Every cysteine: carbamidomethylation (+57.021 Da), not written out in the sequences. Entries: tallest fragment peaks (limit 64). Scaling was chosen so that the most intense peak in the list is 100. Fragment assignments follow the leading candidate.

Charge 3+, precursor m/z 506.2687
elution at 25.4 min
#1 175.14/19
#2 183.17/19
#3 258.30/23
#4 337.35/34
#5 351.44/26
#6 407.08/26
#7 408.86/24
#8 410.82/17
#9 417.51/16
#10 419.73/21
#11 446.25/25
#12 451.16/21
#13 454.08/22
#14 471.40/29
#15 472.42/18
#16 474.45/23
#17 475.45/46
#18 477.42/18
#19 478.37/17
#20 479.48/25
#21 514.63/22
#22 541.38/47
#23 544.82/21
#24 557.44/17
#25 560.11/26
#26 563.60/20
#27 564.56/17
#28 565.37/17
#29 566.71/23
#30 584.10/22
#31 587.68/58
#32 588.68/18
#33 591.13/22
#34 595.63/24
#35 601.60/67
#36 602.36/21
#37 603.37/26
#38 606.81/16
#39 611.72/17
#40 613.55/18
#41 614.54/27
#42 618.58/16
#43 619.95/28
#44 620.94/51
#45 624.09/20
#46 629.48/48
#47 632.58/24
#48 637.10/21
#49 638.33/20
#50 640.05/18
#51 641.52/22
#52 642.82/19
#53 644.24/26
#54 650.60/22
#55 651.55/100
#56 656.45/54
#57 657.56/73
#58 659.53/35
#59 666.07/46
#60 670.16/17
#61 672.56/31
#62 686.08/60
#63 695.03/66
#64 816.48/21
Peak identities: 351.44 -> b6²⁺ | 408.86 -> y7²⁺ | 541.38 -> y5 | 587.68 -> y10²⁺ | 629.48 -> b11²⁺ | 651.55 -> y11²⁺ | 656.45 -> y6 | 686.08 -> b12²⁺ | 816.48 -> y7
Putative IDs:
1. SKKFPLCDGSHIK [0.99]
Mods: only the fixed ones
Calculated monoisotopic mass: 1515.7868 Da
Intensity explained: 24%
Bond coverage: 7 of 12
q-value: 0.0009
Observed mass: 1515.784 Da
Order not fixed by the main ion series: S1-K2, F4-L6, G9-H11

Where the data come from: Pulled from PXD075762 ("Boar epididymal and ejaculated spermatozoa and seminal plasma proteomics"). The sample was taken from Sus scrofa domesticus. The sample: strain: Pietrain; material: epididymal spermatozoa; health: mature fertile; fraction: gel band 18; extract: SDS extraction, SDS-PAGE in-gel tryptic digest. The peptides come from proteins digested with trypsin. Instrument: LTQ Orbitrap Velos (fragmentation by CID). Expect fragment mass errors of up to 0.5 m/z.